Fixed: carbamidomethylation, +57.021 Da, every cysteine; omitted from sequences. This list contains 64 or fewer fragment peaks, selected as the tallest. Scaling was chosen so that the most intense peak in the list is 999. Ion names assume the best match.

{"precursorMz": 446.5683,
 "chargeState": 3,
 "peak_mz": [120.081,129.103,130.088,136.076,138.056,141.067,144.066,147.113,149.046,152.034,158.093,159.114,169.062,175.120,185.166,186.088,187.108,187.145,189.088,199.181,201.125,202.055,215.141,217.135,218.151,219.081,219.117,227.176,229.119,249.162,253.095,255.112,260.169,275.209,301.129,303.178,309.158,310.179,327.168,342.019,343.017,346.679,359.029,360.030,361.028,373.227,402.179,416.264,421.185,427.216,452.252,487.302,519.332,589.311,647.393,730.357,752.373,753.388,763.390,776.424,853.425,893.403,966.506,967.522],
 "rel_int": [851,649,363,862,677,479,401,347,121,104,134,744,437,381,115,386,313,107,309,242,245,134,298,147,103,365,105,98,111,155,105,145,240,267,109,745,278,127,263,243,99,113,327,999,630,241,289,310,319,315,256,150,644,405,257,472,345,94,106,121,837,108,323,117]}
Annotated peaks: 147.11 is y_1 +K; 218.15 is y_2 +A; 452.25 is y_4 +FS; 589.31 is y_5 +H; 752.37 is y_6 +Y; 853.43 is y_7 +T; 427.22 is y_7^2; 966.51 is y_8 +I; 186.09 is b_2 +AN; 129.10 is y_1-18; 130.09 is y_1-17; 201.13 is y_2-17; 169.06 is b_2-17; 255.11 is b_3-18; 158.09 is a_2; 402.18 is internal-TYH; 120.08 is imm(F); 136.08 is imm(Y)
Best match: ANSVITYHFSAK 99%
Modified residues: none | Theoretical neutral mass: 1336.6776 Da | Precursor error: +4.1 ppm | Matched intensity: 36% | Bond coverage: 8 of 11 | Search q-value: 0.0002 | Order taken from the database: A1-N2, S3-V4, F9-S10

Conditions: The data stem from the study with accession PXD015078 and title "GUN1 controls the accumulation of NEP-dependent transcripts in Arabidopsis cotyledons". Sample: Arabidopsis thaliana. Digestion protease: trypsin. The spectra were recorded on Q Exactive.